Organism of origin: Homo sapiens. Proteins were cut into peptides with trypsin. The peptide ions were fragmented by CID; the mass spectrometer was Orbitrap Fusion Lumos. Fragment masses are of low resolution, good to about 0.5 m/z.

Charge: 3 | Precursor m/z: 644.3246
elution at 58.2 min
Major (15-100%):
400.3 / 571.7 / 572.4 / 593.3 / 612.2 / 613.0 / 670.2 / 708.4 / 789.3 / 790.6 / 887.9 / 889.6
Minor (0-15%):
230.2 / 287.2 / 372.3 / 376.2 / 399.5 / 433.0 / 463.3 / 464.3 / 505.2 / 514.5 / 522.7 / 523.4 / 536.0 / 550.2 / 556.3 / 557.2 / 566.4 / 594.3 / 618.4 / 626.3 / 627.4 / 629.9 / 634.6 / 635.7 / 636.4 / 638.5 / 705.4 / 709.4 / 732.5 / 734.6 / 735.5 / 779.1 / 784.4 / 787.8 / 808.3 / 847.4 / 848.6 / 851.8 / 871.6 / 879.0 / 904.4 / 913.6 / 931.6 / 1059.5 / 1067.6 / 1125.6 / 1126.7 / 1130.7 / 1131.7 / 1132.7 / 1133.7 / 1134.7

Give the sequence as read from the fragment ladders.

The precursor sits at m/z 644.3246 with charge 3+, so the neutral mass is 1929.952 Da.

Starting from water plus a proton (19.018), the y series reads from the C-terminus:
y1 376.2: +357.2 = K(+229.16)
y2 463.3: +87.1 = S
y3 626.3: +163.0 = Y
y4 789.3: +163.0 = Y
y5 904.4: +115.1 = D
y6 1067.6: +163.2 = Y
Spacing between the final y ion and MH+: 863.4 = residues not identified by this step

The b ions, taken from the N-terminus, build up from a proton (1.007):
b? 593.3: +592.3 = residues not identified by this step
b? 708.4: +115.1 = D

Given the precursor mass, the b ion at 708.4 and the y ion at 1067.6 break bonds that are 156.0 apart: R

That gives (592.3 Da)DRYDYYSK[TMT6plex]; these steps do not settle the rest.

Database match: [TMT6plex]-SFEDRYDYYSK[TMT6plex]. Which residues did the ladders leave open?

[TMT6plex]-SFE weighs 592.306, for the gap of 592.3.
Peptide mass: 1929.951 Da (calculated).

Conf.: 99%
Ions assigned:
571.7: b7^2
789.3: y4
670.2: y8^2
612.2: y7^2
593.3: b3
708.4: b4
463.3: y2
626.3: y3
376.2: y1
433.0: b5^2
594.3: b3+i
709.4: b4+i
627.4: y3+i
505.2: b6-18^2
847.4: b5-17
1067.6: y6
904.4: y5